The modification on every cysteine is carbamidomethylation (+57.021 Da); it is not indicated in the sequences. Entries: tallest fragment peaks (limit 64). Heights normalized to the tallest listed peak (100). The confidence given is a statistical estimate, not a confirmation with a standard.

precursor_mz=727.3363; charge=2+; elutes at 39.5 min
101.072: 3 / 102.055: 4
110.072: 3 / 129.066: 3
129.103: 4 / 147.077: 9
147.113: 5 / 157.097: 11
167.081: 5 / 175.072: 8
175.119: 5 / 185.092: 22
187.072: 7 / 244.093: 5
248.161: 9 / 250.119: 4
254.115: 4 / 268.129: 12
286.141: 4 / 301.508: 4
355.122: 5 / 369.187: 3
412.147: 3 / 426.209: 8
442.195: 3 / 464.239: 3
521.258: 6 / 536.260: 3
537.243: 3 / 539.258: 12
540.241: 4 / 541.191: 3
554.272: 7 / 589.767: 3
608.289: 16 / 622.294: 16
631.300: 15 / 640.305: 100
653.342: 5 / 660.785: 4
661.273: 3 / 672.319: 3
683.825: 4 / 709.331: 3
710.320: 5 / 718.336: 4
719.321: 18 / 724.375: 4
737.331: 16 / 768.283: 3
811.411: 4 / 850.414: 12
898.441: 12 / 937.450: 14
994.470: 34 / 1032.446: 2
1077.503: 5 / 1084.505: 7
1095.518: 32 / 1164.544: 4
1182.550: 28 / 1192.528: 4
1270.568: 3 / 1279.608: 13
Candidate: SSPSTGSLESGSETK
Probability correct: 0.99
Not ruled out: none close
Modifications: none | Calculated monoisotopic mass: 1452.6580 Da | Mass error: +0.0 ppm | Bonds covered: 13 of 14 | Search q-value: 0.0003 | Source protein: Arf-GAP with coiled-coil, ANK repeat and PH domain-containing protein 2 (ACAP2, Q5ZK62) | Protein positions: 378-392 | Taxon: Gallus gallus | Neutral mass: 1452.658 Da
Peak labels: 640.305 (y13^2+); 994.470 (y10); 1095.518 (y11); 1182.550 (y12); 185.092 (SP internal); 719.321 (y7-H2O); 608.289 (y6); 737.331 (y7); 631.300 (y13-H2O^2+); 937.450 (y9); 1279.608 (y13); 268.129 (PST-H2O internal); 850.414 (y8); 539.258 (y11-H2O^2+); 157.097 (SP-CO internal); 248.161 (y2); 147.077 (a2); 175.072 (b2); 521.258 (y5); 147.113 (y1); 167.081 (SP-H2O internal); 1077.503 (y11-H2O); 254.115 (b3-H2O); 129.103 (y1-H2O); 102.055 (imm. E); 1164.544 (y12-H2O); 286.141 (PST internal); 718.336 (parent-H2O^2+); 683.825 (y14^2+); 464.239 (y4); 442.195 (b5-H2O)

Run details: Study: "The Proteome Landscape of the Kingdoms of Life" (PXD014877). The peptides result from digestion with trypsin. Spectra from Q Exactive, fragmentation method HCD.